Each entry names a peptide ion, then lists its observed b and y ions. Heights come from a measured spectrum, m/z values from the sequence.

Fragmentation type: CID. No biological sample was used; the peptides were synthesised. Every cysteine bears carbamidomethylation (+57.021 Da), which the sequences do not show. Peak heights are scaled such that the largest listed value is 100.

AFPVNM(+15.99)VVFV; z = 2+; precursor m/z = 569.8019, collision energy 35
219.113 8 b2
265.155 56 y2
316.166 2 b3
364.223 8 y3
415.234 23 b4
463.292 23 y4
529.277 3 b5
610.327 4 y5
676.312 17 b6
724.370 32 y6
775.381 15 b7
874.449 100 b8
920.491 7 y8
1021.518 22 b9

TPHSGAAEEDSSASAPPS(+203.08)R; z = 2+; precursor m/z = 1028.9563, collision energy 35
659.336 16 y4
730.373 2 y5
751.337 1 b8
796.845 2 b17++
817.405 3 y6
929.906 100 y17++
975.474 1 y8
995.406 2 b10
1062.506 6 y9
1177.533 1 y10
1240.508 2 b13
1306.576 2 y11
1327.540 1 b14
1398.577 13 b15
1435.618 2 y12
1506.655 1 y13
1634.714 2 y15
1721.746 3 y16

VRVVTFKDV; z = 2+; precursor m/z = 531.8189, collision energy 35
233.113 5 y2
256.177 2 b2
355.245 1 b3
361.208 4 y3
415.766 5 b7++
454.314 10 b4
473.279 100 b8++
482.285 35 y8++
508.277 7 y4
555.361 9 b5
609.324 4 y5
702.430 37 b6
708.393 1 y6
807.461 2 y7
830.525 20 b7
945.552 2 b8

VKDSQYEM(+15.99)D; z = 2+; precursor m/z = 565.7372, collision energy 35
215.618 2 b4++
228.171 11 b2
281.080 41 y2
361.179 3 b6++
410.123 24 y3
425.701 8 b7++
430.230 12 b4
499.218 100 b8++
516.203 30 y8++
558.288 55 b5
573.186 15 y4
701.245 8 y5
721.352 43 b6
788.277 5 y6
850.394 47 b7
903.304 42 y7
997.430 4 b8
1031.399 4 y8

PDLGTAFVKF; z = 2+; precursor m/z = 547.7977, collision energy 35
166.086 16 y1
213.087 70 b2
294.181 67 y2
326.171 32 b3
383.193 22 b4
385.216 1 y7++
393.250 23 y3
465.258 25 b9++
484.240 14 b5
499.271 4 y9++
540.318 38 y4
555.277 10 b6
611.355 32 y5
702.346 35 b7
712.403 23 y6
769.424 100 y7
801.414 97 b8
882.508 100 y8
929.509 29 b9
997.535 30 y9

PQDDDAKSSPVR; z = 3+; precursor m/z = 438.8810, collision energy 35
175.119 4 y1
186.124 1 y3++
226.119 7 b2
337.203 4 y6++
341.146 4 b3
371.240 8 y3
372.722 100 y7++
385.669 1 b7++
429.185 2 b8++
430.235 11 y8++
456.173 7 b4
458.272 11 y4
472.701 2 b9++
487.749 6 y9++
545.304 71 y5
571.199 64 b5
609.291 8 y11++
642.237 5 b6
770.332 2 b7

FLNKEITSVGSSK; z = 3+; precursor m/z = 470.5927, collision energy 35
147.113 3 y1
234.145 4 y2
239.137 4 y5++
252.152 2 b4++
261.160 18 b2
282.653 10 y6++
316.674 3 b5++
321.177 6 y3
333.177 26 y7++
373.216 32 b6++
375.203 2 b3
378.198 100 y4
389.719 7 y8++
423.740 56 b7++
454.240 8 y9++
477.267 17 y5
503.298 11 b4
516.790 19 b9++
518.288 2 y10++
545.301 5 b10++
564.299 64 y6
575.309 92 y11++
588.817 5 b11++
631.851 11 y12++
632.340 14 b5
665.346 33 y7
745.424 19 b6
778.430 2 y8
846.472 8 b7
933.504 4 b8

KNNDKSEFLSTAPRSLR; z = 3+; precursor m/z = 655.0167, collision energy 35
243.145 3 b2
288.203 2 y2
344.175 3 b6++
350.217 3 y6++
357.188 2 b3
375.235 5 y3
444.257 5 y8++
472.215 18 b4
482.230 5 b8++
500.799 7 y9++
531.336 3 y4
574.333 48 y10++
582.288 10 b10++
600.310 18 b5
628.389 13 y5
632.812 23 b11++
638.854 28 y11++
668.331 13 b12++
682.370 87 y12++
687.342 3 b6
699.426 3 y6
716.857 7 b13++
746.418 77 y13++
794.908 7 b14++
800.474 5 y7
803.931 39 y14++
816.385 7 b7
838.424 3 b15++
860.952 56 y15++
887.506 7 y8
894.966 11 b16++
917.974 100 y16++
963.453 2 b8

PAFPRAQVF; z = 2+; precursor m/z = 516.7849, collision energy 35
166.086 16 y1
169.097 28 b2
265.155 9 y2
285.163 2 b5++
316.166 28 b3
320.682 1 b6++
359.206 1 y6++
384.711 30 b7++
413.218 1 b4
432.740 15 y7++
434.245 100 b8++
464.250 3 y4
569.319 3 b5
620.352 3 y5
640.357 3 b6
717.404 94 y6
768.415 29 b7
864.473 54 y7
867.484 32 b8
935.510 10 y8

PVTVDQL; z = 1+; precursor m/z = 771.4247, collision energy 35
260.160 7 y2
298.176 11 b3
375.187 13 y3
397.245 20 b4
474.256 8 y4
512.271 100 b5
575.304 22 y5
640.330 62 b6
674.372 2 y6

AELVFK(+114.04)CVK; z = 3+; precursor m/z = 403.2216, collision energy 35
147.113 3 y1
201.087 18 b2
246.181 2 y2
314.171 7 b3
324.679 4 y4++
398.213 2 y5++
406.212 2 y3
413.239 3 b4
447.747 18 y6++
481.742 2 b7++
504.289 100 y7++
560.308 5 b5
568.810 5 y8++
648.350 3 y4
795.418 6 y5